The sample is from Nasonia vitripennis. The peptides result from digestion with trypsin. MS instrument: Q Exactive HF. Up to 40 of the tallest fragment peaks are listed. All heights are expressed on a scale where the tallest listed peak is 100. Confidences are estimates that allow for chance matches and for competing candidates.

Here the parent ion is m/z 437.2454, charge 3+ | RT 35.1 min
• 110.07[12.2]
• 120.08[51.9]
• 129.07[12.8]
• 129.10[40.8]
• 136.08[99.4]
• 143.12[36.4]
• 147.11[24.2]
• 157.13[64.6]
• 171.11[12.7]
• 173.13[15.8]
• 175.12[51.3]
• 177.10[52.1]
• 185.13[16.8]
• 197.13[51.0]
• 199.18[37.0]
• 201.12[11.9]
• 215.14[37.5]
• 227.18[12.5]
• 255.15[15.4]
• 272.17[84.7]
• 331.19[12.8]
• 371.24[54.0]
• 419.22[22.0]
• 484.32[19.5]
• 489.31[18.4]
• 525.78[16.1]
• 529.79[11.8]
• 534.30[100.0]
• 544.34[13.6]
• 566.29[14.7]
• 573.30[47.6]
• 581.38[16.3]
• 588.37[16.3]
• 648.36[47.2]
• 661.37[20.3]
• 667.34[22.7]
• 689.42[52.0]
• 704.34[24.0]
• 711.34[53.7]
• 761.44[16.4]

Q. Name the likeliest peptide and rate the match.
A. EISERNPLVPR
Reliability: very high, 99%

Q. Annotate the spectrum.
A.
175.12,y1
215.14,a2
255.15,y2-NH3
272.17,y2
371.24,y3
484.32,y4
525.78,y9-NH3^2
534.30,y9^2
581.38,y5
711.34,b6-H2O

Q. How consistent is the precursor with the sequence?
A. The error is -0.5 ppm, given a calculated m/z of 437.2456.

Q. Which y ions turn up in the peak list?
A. y1, y2, y3, y4, y5 and y9.

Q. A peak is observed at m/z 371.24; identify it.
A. At m/z 371.24 the ion is y3, which denotes the last 3 residues (VPR), charge 1+.

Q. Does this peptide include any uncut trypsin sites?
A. Cleavage did not occur after R5; the total is 1.